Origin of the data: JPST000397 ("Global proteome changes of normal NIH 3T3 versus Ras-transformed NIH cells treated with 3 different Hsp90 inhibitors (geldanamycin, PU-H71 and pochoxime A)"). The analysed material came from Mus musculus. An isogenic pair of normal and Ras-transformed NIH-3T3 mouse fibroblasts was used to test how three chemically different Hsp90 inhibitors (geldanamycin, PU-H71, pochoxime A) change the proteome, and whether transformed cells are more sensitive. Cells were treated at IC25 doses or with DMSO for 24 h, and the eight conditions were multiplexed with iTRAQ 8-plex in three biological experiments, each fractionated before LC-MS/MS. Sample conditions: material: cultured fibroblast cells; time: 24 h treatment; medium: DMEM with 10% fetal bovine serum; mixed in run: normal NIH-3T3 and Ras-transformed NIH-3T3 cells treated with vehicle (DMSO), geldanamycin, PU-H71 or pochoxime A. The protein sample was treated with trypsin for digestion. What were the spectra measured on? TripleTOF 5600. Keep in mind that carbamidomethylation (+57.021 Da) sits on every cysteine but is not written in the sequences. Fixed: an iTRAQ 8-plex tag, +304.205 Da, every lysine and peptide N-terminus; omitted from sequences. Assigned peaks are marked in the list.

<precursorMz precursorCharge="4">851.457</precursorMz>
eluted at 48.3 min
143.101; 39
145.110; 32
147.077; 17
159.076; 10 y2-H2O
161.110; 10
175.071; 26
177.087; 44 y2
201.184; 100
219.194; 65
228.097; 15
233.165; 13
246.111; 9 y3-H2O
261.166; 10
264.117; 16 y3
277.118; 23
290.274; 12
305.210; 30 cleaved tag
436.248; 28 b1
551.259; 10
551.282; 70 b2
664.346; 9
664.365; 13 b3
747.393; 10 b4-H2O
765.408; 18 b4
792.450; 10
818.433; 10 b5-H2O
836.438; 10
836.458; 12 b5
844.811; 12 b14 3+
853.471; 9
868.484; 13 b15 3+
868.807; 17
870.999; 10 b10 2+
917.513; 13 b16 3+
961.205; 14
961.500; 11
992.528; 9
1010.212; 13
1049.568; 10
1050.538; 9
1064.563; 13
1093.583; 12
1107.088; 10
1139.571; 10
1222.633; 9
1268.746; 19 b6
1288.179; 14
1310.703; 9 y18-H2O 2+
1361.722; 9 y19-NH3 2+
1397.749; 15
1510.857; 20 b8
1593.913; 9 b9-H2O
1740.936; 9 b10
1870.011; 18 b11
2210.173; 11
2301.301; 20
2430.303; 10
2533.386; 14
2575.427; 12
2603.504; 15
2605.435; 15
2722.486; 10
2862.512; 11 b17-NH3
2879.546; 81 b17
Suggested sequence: MDLTAKELTEEKETAFEFLSSA - 99%
Modified residues: only the fixed ones
Elemental formula: C130[13C]21H244N33[15N]3O49S
Explained intensity: 42%
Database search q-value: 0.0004
Measured neutral mass: 3401.799 Da
Stretches of unproven order: E7-L8, T9-E10, K12-T14, F18-L19, S21-A22